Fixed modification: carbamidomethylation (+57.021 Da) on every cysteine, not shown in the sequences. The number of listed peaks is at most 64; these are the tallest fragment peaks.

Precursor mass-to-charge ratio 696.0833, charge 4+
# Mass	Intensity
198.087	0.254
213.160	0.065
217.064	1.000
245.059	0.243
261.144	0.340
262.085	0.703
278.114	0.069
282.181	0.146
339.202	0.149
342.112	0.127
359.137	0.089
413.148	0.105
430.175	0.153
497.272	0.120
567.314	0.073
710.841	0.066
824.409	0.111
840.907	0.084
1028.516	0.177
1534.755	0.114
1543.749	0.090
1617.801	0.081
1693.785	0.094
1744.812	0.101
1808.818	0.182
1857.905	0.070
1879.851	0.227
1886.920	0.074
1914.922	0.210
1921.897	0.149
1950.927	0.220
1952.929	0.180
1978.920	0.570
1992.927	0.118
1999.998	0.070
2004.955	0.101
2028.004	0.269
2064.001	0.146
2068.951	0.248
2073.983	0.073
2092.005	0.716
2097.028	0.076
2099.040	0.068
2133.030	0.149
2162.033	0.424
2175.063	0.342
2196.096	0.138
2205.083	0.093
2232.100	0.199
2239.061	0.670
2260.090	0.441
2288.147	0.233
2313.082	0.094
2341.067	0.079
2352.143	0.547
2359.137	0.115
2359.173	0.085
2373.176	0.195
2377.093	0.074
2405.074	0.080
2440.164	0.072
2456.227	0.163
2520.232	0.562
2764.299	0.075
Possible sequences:
#1 M[+15.9949]NPALGIDCLHKGTNDM[+15.9949]KQQHVIE [90%]
Modifications: oxidation on M1 and oxidation on M17 | Formula: C115H189N35O39S3 | Calculated monoisotopic mass: 2780.3044 Da | Error: -0.1 ppm | Cleavages seen: 10 of 23 | Source protein: T-complex protein 1 subunit epsilon (CCT5, P48643) | Neutral mass: 2780.304 Da | Order taken from the database: M1-N2, G6-I7, D8-L10, K12-D16, M17-Q20, H21-V22, I23-E24
Annotation: 198.087 -> b2-CH4SO, 245.059 -> b2-NH3, 261.144 -> y2, 262.085 -> b2, 282.181 -> int PAL, 339.202 -> int PALG, 342.112 -> b3-NH3, 359.137 -> b3, 413.148 -> b4-NH3, 430.175 -> b4, 497.272 -> y4, 567.314 -> int PALGID, 840.907 -> y14 2+, 1028.516 -> y8, 1543.749 -> y13, 2004.955 -> y17-CH4SO, 2068.951 -> y17, 2175.063 -> y19-CH4SO, 2239.061 -> y19, 2288.147 -> y20-CH4SO, 2352.143 -> y20, 2359.173 -> y21-CH4SO, 2405.074 -> b21-NH3, 2456.227 -> y22-CH4SO, 2520.232 -> y22

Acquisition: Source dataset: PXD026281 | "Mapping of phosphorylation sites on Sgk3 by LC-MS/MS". The sample was prepared from Homo sapiens. Recorded for this sample: strain: HEK 293T cells (expression host); material: purified recombinant Sgk3 protein; extract: GluC digest. Proteolysis: Glu-C. Data were collected on Q Exactive. Multiply charged fragments may be listed at their singly charged m/z, since the data were charge-deconvoluted.